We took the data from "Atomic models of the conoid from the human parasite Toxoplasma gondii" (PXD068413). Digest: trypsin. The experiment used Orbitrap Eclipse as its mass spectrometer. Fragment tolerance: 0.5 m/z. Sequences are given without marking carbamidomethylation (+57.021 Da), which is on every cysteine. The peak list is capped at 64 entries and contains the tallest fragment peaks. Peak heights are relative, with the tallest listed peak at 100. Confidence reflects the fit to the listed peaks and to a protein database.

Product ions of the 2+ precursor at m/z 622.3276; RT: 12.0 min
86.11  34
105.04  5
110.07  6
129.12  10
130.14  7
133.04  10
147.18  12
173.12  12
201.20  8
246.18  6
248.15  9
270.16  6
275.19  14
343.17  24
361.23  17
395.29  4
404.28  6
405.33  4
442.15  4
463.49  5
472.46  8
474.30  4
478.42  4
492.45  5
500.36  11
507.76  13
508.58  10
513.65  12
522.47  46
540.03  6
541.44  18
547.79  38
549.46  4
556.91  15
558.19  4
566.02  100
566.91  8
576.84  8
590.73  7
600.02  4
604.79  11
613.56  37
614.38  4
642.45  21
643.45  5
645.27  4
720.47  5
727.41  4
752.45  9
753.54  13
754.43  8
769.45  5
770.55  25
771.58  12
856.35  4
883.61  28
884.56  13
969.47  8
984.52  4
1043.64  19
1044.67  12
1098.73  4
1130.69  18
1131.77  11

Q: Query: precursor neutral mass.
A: The m/z less the proton mass (1.00728), all multiplied by 2, is 1242.641 Da.

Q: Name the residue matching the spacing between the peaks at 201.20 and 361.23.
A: That is a gap of 160.03, so it matches cysteine (C) with carbamidomethylation (residue mass 160.03).

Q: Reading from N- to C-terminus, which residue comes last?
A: Lysine, i.e. K.

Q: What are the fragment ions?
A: 110.07 immonium H, 129.12 y1-H2O, 147.18 y1, 173.12 a2, 201.20 b2, 275.19 y2, 343.17 b3-H2O, 361.23 b3, 404.28 y3, 474.30 b4, 522.47 y8 2+, 541.44 y4, 556.91 y9-H2O 2+, 566.02 y9 2+, 613.56 precursor-H2O 2+, 642.45 y5, 643.45 y5 M+1, 752.45 y6-H2O, 753.54 y6-NH3, 754.43 y6-NH3 M+1, 770.55 y6, 771.58 y6 M+1, 883.61 y7, 884.56 y7 M+1, 969.47 b8, 1043.64 y8, 1044.67 y8 M+1, 1130.69 y9, 1131.77 y9 M+1

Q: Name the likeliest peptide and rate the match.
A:
1. ISCIQTHEKK (high)

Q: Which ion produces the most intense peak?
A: Peak at m/z 566.02, assigned y9 2+: the last 9 residues (SCIQTHEKK), charge 2+.